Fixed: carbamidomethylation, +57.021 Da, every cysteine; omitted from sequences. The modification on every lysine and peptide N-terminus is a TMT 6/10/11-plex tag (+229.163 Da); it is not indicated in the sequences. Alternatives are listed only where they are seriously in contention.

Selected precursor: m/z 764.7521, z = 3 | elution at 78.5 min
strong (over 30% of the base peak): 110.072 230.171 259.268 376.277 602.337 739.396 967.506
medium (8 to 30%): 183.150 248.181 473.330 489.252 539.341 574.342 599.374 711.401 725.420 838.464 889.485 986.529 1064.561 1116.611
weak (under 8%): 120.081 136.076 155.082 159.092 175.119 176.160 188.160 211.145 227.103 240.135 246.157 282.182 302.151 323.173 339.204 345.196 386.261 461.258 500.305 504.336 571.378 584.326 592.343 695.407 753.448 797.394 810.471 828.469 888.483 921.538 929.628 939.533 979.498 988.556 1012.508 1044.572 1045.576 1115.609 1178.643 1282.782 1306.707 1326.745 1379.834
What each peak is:
376.277  y1 +K
539.341  y2 +Y
725.420  y3 +W
888.483  y4 +Y
1044.572  y6 +GV
1115.609  y7 +A
345.196  b1 +D
489.252  b3 +GS
602.337  b4 +L
739.396  b5 +H
838.464  b6 +V
967.506  b7 +E
1064.561  b8 +P
584.326  b4-H2O
461.258  a3
574.342  a4
711.401  a5
810.471  a6
183.150  internal PI-CO
211.145  internal PI
227.103  internal EP
282.182  internal PIA
339.204  internal PIAG
110.072  Imm-H
136.076  Imm-Y
159.092  Imm-W
230.171  tag ion
Hits:
1) DGSLHVEPIAGVYWYK [99%]
Modified residues: only the fixed ones
Intensity explained: 61%
Backbone bonds with an ion: 13 of 15
Protein match: Oligopeptide-binding protein OppA (oppA, P24141)
Taxon: Bacillus subtilis
Observed mass: 2291.234 Da
Order taken from the database: G2-S3, G11-V12

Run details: The sample originates from Bacillus subtilis PY79. Conditions of this sample: strain: PY79; material: mature spores; extract: high pH reversed-phase peptide fraction; fraction: 5. The peptides result from digestion with trypsin. Instrument of acquisition: Orbitrap Fusion.